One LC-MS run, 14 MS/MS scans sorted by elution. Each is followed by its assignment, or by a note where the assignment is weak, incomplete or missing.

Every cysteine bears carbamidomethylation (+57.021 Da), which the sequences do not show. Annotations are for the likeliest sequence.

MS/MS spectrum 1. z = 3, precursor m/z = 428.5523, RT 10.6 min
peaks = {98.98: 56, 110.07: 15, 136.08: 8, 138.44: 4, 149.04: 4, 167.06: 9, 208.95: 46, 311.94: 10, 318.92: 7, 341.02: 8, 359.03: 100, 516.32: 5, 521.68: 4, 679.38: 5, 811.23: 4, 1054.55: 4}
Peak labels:
ion	m/z
y4	516.32
y5	679.38
imm H	110.07
imm Y	136.08
Top candidate: HQMAHYVNKR
Certainty: weak, 60%
Could also be: none close

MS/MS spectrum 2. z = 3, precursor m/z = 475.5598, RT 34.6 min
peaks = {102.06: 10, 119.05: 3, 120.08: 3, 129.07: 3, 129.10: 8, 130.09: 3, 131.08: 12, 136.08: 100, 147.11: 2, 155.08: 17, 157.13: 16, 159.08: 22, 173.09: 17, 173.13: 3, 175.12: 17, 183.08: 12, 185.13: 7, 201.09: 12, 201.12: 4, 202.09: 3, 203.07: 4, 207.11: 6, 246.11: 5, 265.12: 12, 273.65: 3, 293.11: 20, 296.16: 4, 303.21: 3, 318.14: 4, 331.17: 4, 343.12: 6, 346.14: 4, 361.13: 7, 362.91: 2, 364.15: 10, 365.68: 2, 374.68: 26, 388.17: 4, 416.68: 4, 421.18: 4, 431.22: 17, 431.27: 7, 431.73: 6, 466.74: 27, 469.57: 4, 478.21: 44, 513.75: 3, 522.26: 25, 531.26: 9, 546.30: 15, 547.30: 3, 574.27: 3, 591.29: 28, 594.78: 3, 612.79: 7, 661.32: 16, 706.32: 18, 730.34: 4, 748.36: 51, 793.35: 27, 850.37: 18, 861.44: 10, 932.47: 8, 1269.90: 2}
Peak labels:
ion	m/z
y1	175.12
y2	303.21
y3	431.27
y4	546.30
y4++	273.65
y5	661.32
y5++	331.17
y6	748.36
y6++	374.68
y7	861.44
y7++	431.22
y8	932.47
y8++	466.74
y9++	531.26
y10++	612.79
b2	201.09
b3	364.15
y6-H2O	730.34
y6-H2O++	365.68
y9-H2O++	522.26
b2-H2O	183.08
b3-H2O	346.14
a1	102.06
a2	173.09
internal AL-CO	157.13
internal LS-CO	173.13
internal AL	185.13
internal LS	201.12
internal SD	203.07
internal YE-CO	265.12
internal YE	293.11
imm Y	136.08
Top candidate: EAYEALSDDQKR
Certainty: very strong, 99%
Could also be: none close
Modified residues: none
Calculated mass: 1423.6579 Da
Precursor error: -0.3 ppm
Further peaks fit a co-eluting peptide: TGSDLGMDR/2 at m/z 476.21, with b2 159.08, b3 246.11, b4 361.13, y3 421.18, y4 478.21, y5 591.29, y6 706.32, y7 793.35, y8 850.37

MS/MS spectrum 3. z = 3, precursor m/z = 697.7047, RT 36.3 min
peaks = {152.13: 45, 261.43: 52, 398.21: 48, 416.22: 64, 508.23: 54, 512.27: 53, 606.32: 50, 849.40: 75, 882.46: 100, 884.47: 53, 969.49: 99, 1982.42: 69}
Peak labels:
ion	m/z
y4	416.22
y9	882.46
y10	969.49
b9++	512.27
y4-H2O	398.21
Top candidate: NKEKPAHAFVSPGLAQPDGK
Certainty: weak, 60%
Could also be: none close

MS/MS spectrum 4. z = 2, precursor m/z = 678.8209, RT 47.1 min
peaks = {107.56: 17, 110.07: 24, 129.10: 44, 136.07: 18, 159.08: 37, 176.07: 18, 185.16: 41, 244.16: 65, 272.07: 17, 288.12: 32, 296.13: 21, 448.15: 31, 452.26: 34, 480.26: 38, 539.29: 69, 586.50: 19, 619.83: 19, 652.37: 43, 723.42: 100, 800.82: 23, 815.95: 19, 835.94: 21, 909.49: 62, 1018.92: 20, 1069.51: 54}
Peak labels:
ion	m/z
y2	244.16
y4	452.26
y5	539.29
y6	652.37
y7	723.42
y8	909.49
y9	1069.51
b2	159.08
b3	288.12
b4	448.15
y1-H2O	129.10
internal SAH	296.13
imm H	110.07
Top candidate: TGECWAISAHPK
Certainty: very strong, 99%
Could also be: none close
Modified residues: only the fixed ones
Calculated mass: 1355.6292 Da
Precursor error: -1.5 ppm

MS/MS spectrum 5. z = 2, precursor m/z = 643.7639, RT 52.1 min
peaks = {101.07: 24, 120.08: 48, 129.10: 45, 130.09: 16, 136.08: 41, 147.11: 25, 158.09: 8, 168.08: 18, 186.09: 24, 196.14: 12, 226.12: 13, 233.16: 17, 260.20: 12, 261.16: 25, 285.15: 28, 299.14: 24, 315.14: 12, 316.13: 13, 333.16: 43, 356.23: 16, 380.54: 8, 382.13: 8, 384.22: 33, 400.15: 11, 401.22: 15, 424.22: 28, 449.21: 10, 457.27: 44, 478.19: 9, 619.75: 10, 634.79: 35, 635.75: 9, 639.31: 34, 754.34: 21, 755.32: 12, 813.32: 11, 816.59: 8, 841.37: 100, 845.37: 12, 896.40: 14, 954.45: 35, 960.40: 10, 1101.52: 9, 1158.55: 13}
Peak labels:
ion	m/z
y6	813.32
y7	960.40
y1-NH3	158.09
a2	299.14
imm F	120.08
imm Y	136.08
Top candidate: YYFM[Oxidation]EM[Oxidation]NTR
Certainty: strong, 90%
Could also be: none close
Modified residues: oxidation on M4 and oxidation on M6
Calculated mass: 1285.5107 Da
Precursor error: +1.9 ppm

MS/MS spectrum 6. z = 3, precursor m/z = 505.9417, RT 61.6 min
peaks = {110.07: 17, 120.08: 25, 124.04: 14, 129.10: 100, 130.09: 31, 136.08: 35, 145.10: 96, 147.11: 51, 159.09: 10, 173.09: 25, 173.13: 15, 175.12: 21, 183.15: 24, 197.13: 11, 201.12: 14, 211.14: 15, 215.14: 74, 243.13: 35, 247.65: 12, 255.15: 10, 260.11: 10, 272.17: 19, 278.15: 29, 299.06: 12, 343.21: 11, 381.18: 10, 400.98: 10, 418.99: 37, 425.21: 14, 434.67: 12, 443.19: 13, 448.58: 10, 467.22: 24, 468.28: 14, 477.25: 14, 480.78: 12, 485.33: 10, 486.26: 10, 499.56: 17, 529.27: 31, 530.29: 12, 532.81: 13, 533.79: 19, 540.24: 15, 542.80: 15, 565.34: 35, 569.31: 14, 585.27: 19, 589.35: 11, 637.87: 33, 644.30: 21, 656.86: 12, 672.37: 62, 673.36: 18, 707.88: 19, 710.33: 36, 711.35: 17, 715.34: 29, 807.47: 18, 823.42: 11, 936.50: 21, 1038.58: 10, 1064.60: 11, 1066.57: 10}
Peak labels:
ion	m/z
y1	147.11
y2	278.15
y8++	530.29
y11++	672.37
y11+++	448.58
y12++	707.88
b2	173.09
y1-H2O	129.10
y1-NH3	130.09
a2	145.10
imm H	110.07
imm F	120.08
Top candidate: TAGLNHRDLFLMK
Certainty: strong, 90%
Could also be: none close
Modified residues: none
Calculated mass: 1514.8028 Da
Precursor error: +0.3 ppm

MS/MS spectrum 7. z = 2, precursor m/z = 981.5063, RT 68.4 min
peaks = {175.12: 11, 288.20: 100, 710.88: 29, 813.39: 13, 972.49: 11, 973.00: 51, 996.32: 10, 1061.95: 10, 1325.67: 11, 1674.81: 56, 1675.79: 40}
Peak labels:
ion	m/z
y1	175.12
y2	288.20
y12++	710.88
b7	813.39
b12	1325.67
b15	1674.81
prec-H2O++	972.49
prec-NH3++	973.00
Top candidate: NVNVDRDAAIKEYADLR
Certainty: strong, 90%
Could also be: none close
Modified residues: none
Calculated mass: 1960.9967 Da
Precursor error: +0.7 ppm

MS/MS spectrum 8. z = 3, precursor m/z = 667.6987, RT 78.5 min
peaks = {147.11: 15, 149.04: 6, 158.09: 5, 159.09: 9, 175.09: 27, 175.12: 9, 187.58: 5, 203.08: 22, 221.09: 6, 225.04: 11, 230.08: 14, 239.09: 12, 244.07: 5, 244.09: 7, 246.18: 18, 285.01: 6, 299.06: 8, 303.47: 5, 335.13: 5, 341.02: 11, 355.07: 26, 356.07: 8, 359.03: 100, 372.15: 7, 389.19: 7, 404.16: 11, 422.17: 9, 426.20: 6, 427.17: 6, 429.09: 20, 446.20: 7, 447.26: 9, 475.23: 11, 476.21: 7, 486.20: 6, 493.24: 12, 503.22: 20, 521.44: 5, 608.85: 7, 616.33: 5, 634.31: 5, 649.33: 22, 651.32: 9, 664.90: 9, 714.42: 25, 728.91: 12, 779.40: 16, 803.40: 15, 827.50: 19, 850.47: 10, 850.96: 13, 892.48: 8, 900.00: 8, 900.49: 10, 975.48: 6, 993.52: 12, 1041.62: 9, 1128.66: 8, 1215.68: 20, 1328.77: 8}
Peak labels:
ion	m/z
y1	147.11
y2	246.18
y7	714.42
y8	827.50
y10	1041.62
y11	1128.66
y12	1215.68
y13	1328.77
y13++	664.90
y14++	728.91
y16++	850.47
y17++	900.00
b2	203.08
a2	175.09
internal NEQ	372.15
y17++ isotope	900.49
Top candidate: AMVNEQLSSTIIGGPKEVK
Certainty: strong, 90%
Could also be: none close
Modified residues: none
Calculated mass: 2000.0612 Da
Precursor error: +6.5 ppm

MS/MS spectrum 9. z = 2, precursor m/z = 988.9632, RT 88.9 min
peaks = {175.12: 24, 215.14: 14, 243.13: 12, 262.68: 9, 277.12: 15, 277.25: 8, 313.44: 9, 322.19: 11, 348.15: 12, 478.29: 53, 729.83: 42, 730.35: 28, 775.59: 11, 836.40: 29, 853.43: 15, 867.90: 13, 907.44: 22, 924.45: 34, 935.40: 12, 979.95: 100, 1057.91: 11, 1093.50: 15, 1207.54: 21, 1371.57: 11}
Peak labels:
ion	m/z
y1	175.12
y2	322.19
y3	478.29
y6	853.43
y7	924.45
y12++	729.83
y14++	867.90
b2	243.13
y6-NH3	836.40
y7-NH3	907.44
y9-NH3	1093.50
y10-NH3	1207.54
a2	215.14
prec-H2O++	979.95
internal FE	277.12
internal FEA	348.15
Top candidate: EIFEAYNGEAPYDRFR
Certainty: strong, 90%
Could also be: none close
Modified residues: none
Calculated mass: 1975.9064 Da
Precursor error: +2.7 ppm

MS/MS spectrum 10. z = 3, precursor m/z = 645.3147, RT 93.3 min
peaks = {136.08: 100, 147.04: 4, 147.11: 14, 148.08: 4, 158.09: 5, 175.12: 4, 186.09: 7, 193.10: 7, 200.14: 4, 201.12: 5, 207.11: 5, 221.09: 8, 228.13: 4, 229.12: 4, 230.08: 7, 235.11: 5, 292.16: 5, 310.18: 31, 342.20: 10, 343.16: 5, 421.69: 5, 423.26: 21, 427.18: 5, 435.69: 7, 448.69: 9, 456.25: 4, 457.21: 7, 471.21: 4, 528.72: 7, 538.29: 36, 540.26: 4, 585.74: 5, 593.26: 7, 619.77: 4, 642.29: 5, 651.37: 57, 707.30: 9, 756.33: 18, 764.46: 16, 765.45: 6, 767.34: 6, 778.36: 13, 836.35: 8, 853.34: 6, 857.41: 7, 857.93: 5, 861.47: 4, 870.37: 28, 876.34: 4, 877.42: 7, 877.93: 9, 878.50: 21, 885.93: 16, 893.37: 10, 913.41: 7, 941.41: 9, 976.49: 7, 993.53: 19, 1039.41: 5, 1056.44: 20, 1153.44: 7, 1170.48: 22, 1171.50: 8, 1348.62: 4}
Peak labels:
ion	m/z
y1	147.11
y2	310.18
y3	423.26
y4	538.29
y5	651.37
y6	764.46
y7	878.50
y8	993.53
y15++	885.93
b2	221.09
b4	540.26
b6	756.33
b7	870.37
b7++	435.69
b8	941.41
b8++	471.21
b9	1056.44
b9++	528.72
b10	1170.48
b10++	585.74
b11++	642.29
y2-H2O	292.16
y7-NH3	861.47
y8-NH3	976.49
y15-NH3++	877.42
b7-NH3	853.34
b7-NH3++	427.18
b9-NH3	1039.41
b10-NH3	1153.44
a2	193.10
a8	913.41
internal NA-CO	158.09
internal NA	186.09
internal NL-CO	200.14
internal LD-CO	201.12
internal NL	228.13
internal LD	229.12
internal DN	230.08
internal LLD	342.20
internal DNL	343.16
internal DNLL	456.25
imm Y	136.08
y15-NH3++ isotope	877.93
Top candidate: YGYRTDNADNLLDLYK
Certainty: very strong, 99%
Could also be: none close
Modified residues: none
Calculated mass: 1932.9218 Da
Precursor error: +0.3 ppm

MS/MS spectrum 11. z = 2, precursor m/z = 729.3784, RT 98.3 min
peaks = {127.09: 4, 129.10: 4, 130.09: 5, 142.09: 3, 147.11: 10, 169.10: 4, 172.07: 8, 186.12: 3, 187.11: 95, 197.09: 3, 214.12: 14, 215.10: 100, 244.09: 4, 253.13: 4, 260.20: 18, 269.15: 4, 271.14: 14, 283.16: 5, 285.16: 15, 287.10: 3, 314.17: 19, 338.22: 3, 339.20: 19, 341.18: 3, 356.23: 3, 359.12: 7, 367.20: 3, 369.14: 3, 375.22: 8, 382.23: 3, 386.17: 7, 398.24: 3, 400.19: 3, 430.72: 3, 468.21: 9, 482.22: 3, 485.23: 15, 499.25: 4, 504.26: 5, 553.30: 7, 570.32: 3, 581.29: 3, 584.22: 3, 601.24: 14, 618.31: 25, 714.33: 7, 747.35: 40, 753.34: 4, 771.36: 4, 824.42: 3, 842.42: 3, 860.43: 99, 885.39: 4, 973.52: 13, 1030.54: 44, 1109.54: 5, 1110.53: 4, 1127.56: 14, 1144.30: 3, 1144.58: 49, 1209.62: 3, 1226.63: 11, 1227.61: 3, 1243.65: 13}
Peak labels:
ion	m/z
y1	147.11
y2	260.20
y3	375.22
y4	504.26
y5	618.31
y6	747.35
y7	860.43
y7++	430.72
y8	973.52
y9	1030.54
y10	1144.58
y11	1243.65
b2	215.10
b3	314.17
b5	485.23
y1-H2O	129.10
y1-NH3	130.09
y7-H2O	842.42
y10-NH3	1127.56
y11-NH3	1226.63
b2-H2O	197.09
b5-NH3	468.21
b6-NH3	581.29
a2	187.11
internal NG	172.07
internal VN-CO	186.12
internal VN	214.12
internal EN	244.09
internal VNG	271.14
internal NGI	285.16
internal NED	359.12
Top candidate: DVVNGILENEDIK
Certainty: very strong, 99%
Could also be: none close
Modified residues: none
Calculated mass: 1456.7409 Da
Precursor error: +0.9 ppm

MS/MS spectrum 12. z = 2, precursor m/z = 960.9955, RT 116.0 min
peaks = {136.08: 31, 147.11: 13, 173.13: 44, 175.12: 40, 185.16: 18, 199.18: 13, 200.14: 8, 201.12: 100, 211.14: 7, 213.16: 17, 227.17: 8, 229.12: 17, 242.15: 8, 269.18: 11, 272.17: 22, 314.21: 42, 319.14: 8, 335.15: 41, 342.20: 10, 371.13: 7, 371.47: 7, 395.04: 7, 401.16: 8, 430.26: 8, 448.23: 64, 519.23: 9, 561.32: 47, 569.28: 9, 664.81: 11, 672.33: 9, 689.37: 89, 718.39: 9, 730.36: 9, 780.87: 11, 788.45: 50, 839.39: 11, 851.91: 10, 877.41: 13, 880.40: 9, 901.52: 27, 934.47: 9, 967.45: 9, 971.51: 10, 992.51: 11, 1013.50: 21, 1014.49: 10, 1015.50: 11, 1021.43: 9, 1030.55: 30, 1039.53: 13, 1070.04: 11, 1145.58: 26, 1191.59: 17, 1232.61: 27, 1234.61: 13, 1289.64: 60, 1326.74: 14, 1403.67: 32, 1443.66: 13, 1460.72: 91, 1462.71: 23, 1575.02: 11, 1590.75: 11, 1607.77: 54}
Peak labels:
ion	m/z
y1	175.12
y2	335.15
y3	448.23
y4	561.32
y6	788.45
y7	901.52
y8	1030.55
y9	1145.58
y11	1289.64
y12	1403.67
y13	1460.72
y14	1607.77
b2	201.12
b3	314.21
b7	689.37
b12	1232.61
y14-NH3	1590.75
b7-NH3	672.33
a2	173.13
internal LV-CO	185.16
internal LI-CO	199.18
internal LV	213.16
internal LI	227.17
internal QI	242.15
internal FGN	319.14
internal ELV	342.20
Top candidate: SLIFGNGSDELVQIICR
Certainty: very strong, 99%
Could also be: none close
Modified residues: only the fixed ones
Calculated mass: 1919.9775 Da
Precursor error: -0.5 ppm

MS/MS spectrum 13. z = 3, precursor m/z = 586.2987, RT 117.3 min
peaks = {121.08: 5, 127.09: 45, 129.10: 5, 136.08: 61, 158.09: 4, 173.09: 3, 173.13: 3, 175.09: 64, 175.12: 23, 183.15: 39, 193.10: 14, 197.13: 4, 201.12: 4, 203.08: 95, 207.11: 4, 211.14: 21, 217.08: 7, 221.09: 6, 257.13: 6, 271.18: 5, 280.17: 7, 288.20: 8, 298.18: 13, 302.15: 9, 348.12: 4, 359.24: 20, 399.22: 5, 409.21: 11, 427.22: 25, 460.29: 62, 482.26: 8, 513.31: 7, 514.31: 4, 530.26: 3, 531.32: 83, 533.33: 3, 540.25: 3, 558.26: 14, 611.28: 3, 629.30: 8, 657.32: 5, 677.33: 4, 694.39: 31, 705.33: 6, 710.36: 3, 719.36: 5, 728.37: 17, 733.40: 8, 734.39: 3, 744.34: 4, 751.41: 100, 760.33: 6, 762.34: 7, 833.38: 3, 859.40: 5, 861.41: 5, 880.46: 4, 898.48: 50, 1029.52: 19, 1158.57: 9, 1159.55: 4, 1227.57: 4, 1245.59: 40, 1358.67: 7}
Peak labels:
ion	m/z
y1	175.12
y2	288.20
y3	359.24
y4	460.29
y5	531.32
y6	694.39
y7	751.41
y8	898.48
y9	1029.52
y10	1158.57
y11	1245.59
y12	1358.67
b2	203.08
b3	302.15
b7	728.37
b8	859.40
y1-NH3	158.09
y2-NH3	271.18
y5-H2O	513.31
y7-H2O	733.40
y7-NH3	734.39
y13-H2O++	719.36
b7-H2O	710.36
a2	175.09
internal AT	173.09
internal LS-CO	173.13
internal PL-CO	183.15
internal GY-CO	193.10
internal VP	197.13
internal LS	201.12
internal PL	211.14
internal SE	217.08
internal GY	221.09
internal PLS-H2O	280.17
internal PLS	298.18
internal SEM	348.12
internal PLSE	427.22
internal PLSEM	558.26
internal PLSEMF	705.33
imm Y	136.08
Top candidate: AMVPLSEMFGYATALR
Certainty: very strong, 99%
Could also be: none close
Modified residues: none
Calculated mass: 1755.8688 Da
Precursor error: +3.1 ppm

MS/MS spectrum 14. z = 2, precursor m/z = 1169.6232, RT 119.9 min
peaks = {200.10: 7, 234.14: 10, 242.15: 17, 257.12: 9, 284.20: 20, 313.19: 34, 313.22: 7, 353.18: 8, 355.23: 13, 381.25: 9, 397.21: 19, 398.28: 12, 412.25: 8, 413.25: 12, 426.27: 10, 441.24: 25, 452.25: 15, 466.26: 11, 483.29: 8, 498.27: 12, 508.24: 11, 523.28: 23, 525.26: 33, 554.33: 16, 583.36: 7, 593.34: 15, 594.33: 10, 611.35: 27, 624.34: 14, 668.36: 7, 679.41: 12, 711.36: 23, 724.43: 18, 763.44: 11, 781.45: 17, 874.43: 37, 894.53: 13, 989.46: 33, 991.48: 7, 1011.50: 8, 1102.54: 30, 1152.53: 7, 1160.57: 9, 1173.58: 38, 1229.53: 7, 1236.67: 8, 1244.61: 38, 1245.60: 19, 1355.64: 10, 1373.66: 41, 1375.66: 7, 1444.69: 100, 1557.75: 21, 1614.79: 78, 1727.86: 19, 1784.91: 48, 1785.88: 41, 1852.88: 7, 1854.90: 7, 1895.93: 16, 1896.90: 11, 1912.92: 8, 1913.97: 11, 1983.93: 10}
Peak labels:
ion	m/z
y2	234.14
y3	397.21
y4	525.26
y5	624.34
y6	711.36
y7	874.43
y8	989.46
y9	1102.54
y10	1173.58
y11	1244.61
y12	1373.66
y13	1444.69
y14	1557.75
y15	1614.79
y16	1727.86
y17	1784.91
b3	284.20
b4	355.23
b5	426.27
b6	554.33
b7	611.35
b8	724.43
b9	781.45
b10	894.53
b14	1236.67
y4-NH3	508.24
y12-H2O	1355.64
y18-NH3	1895.93
b7-H2O	593.34
b7-NH3	594.33
b9-H2O	763.44
a5	398.28
a7	583.36
internal AQ	200.10
internal GIA	242.15
internal AQG	257.12
internal GIAA	313.19
Top candidate: IGIAAQGLGIAEAALDYSVQYSK
Certainty: very strong, 99%
Could also be: none close
Modified residues: none
Calculated mass: 2337.2216 Da
Precursor error: +4.4 ppm

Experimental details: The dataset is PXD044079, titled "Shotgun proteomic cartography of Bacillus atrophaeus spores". Sampled organism(s): Bacillus atrophaeus ATCC 9372. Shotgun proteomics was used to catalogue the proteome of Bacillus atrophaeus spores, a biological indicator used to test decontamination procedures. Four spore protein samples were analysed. Spore proteins briefly migrated on SDS-PAGE, excised as a single band, trypsin digested, and analysed by LC-MS/MS on a Q Exactive HF. The sample: strain: ATCC 9372; material: spores; extract: SDS-PAGE single band, trypsin digest. Proteolysis was carried out with trypsin. MS/MS acquired on Q Exactive HF.